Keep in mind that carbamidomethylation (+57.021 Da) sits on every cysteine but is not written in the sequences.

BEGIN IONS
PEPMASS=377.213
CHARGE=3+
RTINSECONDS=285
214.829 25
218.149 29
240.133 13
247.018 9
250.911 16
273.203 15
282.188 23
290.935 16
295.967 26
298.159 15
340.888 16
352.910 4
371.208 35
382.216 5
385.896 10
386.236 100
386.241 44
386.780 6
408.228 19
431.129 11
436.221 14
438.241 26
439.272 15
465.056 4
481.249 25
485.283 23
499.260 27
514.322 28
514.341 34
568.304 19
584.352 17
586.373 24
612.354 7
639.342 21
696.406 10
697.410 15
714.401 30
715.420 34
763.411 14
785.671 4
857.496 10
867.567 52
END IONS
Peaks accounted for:
  218.149 y2
  386.241 y4
  514.341 y5
  714.401 y7
  696.406 y7-H2O
  371.208 p-H2O+++
  240.133 int(PAA)
Peptide matches:
- TTAAAEAKPAAK - 90%
Elemental formula: C48H84N14O17
From protein: ATP synthase subunit beta (atpD, Q57B88)
Location: 9-20
Taxon: Brucella abortus
Precursor neutral mass: 1128.617 Da
Order taken from the database: T1-A5, E6-A7, P9-A10, A11-K12

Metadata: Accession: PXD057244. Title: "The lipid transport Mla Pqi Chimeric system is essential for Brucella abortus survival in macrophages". The biological material was derived from Brucella abortus. Conditions of this sample: material: cell lysate; extract: Strep-tag affinity pull-down of MpcA (MagStrep XT beads). Proteins were subjected to digestion with trypsin. Source instrument: timsTOF Pro.